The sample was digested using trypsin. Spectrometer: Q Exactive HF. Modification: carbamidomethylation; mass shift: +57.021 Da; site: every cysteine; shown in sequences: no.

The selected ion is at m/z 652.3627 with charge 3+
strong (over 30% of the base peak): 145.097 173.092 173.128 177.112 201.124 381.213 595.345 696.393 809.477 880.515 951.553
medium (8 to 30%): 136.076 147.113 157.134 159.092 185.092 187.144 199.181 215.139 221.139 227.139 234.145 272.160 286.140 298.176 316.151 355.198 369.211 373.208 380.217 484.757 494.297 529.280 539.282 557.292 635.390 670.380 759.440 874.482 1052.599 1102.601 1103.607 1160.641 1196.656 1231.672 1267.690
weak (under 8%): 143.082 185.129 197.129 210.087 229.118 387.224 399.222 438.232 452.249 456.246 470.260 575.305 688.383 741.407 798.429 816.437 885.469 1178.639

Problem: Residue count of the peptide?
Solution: 20 amino acid residues.

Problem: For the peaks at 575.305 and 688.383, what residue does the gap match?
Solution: A gap of 113.078 fits leucine or isoleucine (L/I), residue mass 113.084.

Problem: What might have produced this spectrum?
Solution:
* TAVTTTLAGSTAALTTLFSK, 99%

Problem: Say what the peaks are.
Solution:
143.082 → internal AA
145.097 → a2
147.113 → y1
157.134 → internal LA-CO
173.092 → b2
173.128 → internal VT-CO
185.129 → internal LA
187.144 → internal TL-CO
197.129 → internal TL-H2O
201.124 → internal VT
215.139 → internal TL
234.145 → y2
272.160 → b3
298.176 → y5^2
355.198 → b4-H2O
373.208 → b4
381.213 → y3
387.224 → internal TTLA
456.246 → b5-H2O
494.297 → y4
557.292 → b6-H2O
575.305 → b6
595.345 → y5
670.380 → b7-H2O
688.383 → b7
696.393 → y6
798.429 → b9-H2O
809.477 → y7
880.515 → y8
885.469 → b10-H2O
951.553 → y9
1052.599 → y10
1178.639 → y12-H2O
1196.656 → y12
1267.690 → y13